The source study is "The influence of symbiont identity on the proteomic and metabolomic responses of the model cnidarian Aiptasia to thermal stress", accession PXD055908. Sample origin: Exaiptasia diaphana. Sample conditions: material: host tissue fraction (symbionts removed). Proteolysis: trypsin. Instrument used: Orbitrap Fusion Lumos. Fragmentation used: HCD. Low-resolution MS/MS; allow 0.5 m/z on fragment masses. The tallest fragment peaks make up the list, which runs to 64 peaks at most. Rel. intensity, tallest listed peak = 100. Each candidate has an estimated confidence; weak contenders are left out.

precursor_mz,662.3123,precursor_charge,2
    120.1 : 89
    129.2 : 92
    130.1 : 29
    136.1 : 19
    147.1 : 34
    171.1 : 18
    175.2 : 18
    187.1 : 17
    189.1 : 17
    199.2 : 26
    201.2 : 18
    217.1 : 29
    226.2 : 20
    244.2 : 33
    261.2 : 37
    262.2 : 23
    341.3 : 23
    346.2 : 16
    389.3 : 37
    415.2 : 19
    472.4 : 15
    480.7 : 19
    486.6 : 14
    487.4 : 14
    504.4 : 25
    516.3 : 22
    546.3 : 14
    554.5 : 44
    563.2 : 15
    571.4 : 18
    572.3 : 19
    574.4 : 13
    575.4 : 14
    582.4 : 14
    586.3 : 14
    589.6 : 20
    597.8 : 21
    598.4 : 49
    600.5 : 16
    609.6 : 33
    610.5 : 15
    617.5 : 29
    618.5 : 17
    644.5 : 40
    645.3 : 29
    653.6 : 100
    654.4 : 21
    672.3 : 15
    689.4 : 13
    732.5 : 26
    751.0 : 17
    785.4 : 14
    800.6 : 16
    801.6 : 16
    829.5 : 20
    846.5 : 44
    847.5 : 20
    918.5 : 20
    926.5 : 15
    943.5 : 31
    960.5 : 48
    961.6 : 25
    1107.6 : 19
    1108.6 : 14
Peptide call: ESFNNDLDKNK
How sure: 99%
Modified residues: none
Formula: C55H86N16O22
Calculated mass: 1322.6103 Da
Mass error: -0.2 ppm
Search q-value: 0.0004
Species: Exaiptasia diaphana
Labelled peaks: y1 (147.1), y2 (261.2), y3 (389.3), y4 (504.4), y5 (617.5), y6 (732.5), y7 (846.5), y8 (960.5), y9 (1107.6), y9²⁺ (554.5), b2 (217.1), y1-H2O (129.2), y2-NH3 (244.2), y7-NH3 (829.5), y8-NH3 (943.5), b2-H2O (199.2), b3-H2O (346.2), b5-H2O (574.4), b5-NH3 (575.4), b6-H2O (689.4), b8-NH3 (918.5), a2 (189.1), precursor-H2O²⁺ (653.6), F immonium (120.1), y7 13C (847.5), y8 13C (961.6), y9 13C (1108.6)